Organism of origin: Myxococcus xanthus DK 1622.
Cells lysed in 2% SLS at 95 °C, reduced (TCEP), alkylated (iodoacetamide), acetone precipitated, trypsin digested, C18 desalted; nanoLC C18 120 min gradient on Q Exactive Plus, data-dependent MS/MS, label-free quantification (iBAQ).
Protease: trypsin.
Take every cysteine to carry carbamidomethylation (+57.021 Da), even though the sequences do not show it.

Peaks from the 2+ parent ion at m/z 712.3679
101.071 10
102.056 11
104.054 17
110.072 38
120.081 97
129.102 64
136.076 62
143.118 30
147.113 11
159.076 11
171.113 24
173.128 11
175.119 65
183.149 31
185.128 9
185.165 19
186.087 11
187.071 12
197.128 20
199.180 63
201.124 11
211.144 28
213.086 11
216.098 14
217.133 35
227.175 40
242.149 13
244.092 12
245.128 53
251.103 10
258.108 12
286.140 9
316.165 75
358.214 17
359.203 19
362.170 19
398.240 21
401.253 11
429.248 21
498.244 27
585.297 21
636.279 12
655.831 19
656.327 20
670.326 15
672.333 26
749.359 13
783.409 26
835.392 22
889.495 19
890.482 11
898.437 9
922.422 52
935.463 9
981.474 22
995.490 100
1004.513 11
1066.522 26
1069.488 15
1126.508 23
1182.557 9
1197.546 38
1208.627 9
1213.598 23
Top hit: LLAGFSYSPEPSR
Conf.: 99%
Next best: none in contention
PTMs: none; Molecular formula: C65H98N16O20; Error: +4.9 ppm; Intensity explained: 41%; Backbone bonds with an ion: 10 of 12; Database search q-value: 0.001; Organism: Myxococcus xanthus; Measured neutral mass: 1422.721 Da; Residues the ladder does not order: P9-E10, P11-S12
Assigned peaks:
101.071 10 unassigned
102.056 11 immonium E
104.054 17 unassigned
110.072 38 unassigned
120.081 97 immonium F
129.102 64 unassigned
136.076 62 immonium Y
143.118 30 unassigned
147.113 11 unassigned
159.076 11 unassigned
171.113 24 unassigned
173.128 11 unassigned
175.119 65 y1+
183.149 31 unassigned
185.128 9 unassigned
185.165 19 unassigned
186.087 11 unassigned
187.071 12 unassigned
197.128 20 unassigned
199.180 63 a2+
201.124 11 unassigned
211.144 28 unassigned
213.086 11 unassigned
216.098 14 unassigned
217.133 35 unassigned
227.175 40 b2+
242.149 13 internal-LAG
244.092 12 unassigned
245.128 53 y2-NH3+
251.103 10 unassigned
258.108 12 unassigned
286.140 9 unassigned
316.165 75 unassigned
358.214 17 unassigned
359.203 19 y3+
362.170 19 unassigned
398.240 21 unassigned
401.253 11 unassigned
429.248 21 unassigned
498.244 27 unassigned
585.297 21 y5+
636.279 12 unassigned
655.831 19 y12++
656.327 20 y12++ isotope
670.326 15 unassigned
672.333 26 y6+
749.359 13 unassigned
783.409 26 unassigned
835.392 22 y7+
889.495 19 unassigned
890.482 11 unassigned
898.437 9 unassigned
922.422 52 y8+
935.463 9 unassigned
981.474 22 unassigned
995.490 100 unassigned
1004.513 11 unassigned
1066.522 26 unassigned
1069.488 15 y9+
1126.508 23 y10+
1182.557 9 unassigned
1197.546 38 y11+
1208.627 9 unassigned
1213.598 23 unassigned